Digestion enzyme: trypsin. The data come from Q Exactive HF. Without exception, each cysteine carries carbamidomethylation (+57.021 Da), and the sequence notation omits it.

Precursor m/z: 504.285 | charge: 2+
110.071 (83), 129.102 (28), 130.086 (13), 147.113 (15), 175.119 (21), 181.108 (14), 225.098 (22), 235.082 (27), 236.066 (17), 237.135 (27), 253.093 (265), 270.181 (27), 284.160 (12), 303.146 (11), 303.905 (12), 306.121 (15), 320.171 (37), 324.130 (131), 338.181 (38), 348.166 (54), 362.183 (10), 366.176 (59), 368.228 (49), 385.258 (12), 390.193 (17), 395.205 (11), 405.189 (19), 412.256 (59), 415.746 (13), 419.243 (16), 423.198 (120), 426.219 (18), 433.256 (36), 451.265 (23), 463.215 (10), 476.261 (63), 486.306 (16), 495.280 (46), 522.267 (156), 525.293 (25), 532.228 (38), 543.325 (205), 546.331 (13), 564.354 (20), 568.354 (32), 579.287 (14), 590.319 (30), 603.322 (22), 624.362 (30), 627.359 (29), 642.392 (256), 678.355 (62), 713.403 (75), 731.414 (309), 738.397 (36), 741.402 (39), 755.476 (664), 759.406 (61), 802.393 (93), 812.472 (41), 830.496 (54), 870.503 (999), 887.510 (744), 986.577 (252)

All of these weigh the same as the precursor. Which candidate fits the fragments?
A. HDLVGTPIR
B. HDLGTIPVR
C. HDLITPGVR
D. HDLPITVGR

HDLVGTPIR (A). Compare the matched b and y ions: 10 for A, 7 for B, 6 for C and 6 for D.

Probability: 99%
Labelled peaks: {"y(8)": 870.50, "y(7)": 755.48, "b(2)": 253.09, "y(6)": 642.39, "y(5)": 543.33, "b(5)": 522.27, "Imm-H": 110.07, "b(3)": 366.18, "b(3)-H2O": 348.17, "y(3)-NH3": 368.23, "prec-H2O++": 495.28, "a(3)": 338.18, "internal-LVG": 270.18, "b(2)-H2O": 235.08, "a(2)": 225.10, "y(1)": 175.12, "y(4)": 486.31, "y(3)": 385.26}